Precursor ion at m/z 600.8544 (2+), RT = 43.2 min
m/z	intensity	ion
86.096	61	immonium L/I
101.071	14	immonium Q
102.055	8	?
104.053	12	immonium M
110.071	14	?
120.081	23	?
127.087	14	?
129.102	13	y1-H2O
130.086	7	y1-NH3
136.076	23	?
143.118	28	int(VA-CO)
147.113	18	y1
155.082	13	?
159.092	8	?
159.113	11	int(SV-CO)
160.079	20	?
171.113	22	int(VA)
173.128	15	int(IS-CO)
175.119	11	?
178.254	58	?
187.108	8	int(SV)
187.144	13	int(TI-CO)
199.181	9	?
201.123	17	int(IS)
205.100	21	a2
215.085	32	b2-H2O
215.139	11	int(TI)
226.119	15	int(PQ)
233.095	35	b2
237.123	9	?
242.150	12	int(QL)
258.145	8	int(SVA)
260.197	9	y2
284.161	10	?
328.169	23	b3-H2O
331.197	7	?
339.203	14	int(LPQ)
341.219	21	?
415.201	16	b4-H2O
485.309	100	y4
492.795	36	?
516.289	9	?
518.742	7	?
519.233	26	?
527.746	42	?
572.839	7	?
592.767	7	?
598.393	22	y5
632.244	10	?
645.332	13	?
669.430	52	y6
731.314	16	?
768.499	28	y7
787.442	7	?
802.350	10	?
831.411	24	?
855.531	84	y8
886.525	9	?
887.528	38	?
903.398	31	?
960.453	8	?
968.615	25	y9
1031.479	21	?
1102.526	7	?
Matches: {"MTISVALPQLK": "99%"}
Chemical formula: C54H97N13O15S; Calculated mass: 1199.6948 Da; Mass error: -0.4 ppm; Share of listed intensity explained: 56%; Bond coverage: 8 of 10; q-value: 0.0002; Protein match: A-kinase anchor protein 17A (AKAP17A, Q02040); Protein positions: 30-40

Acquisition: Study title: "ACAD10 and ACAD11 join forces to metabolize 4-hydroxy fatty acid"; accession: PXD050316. The sample was prepared from Homo sapiens. The sample: material: cell lysate affinity pull-down; extract: anti-HA pull-down. Proteolysis: trypsin. The instrument was Orbitrap Fusion Lumos, and the fragmentation method was HCD.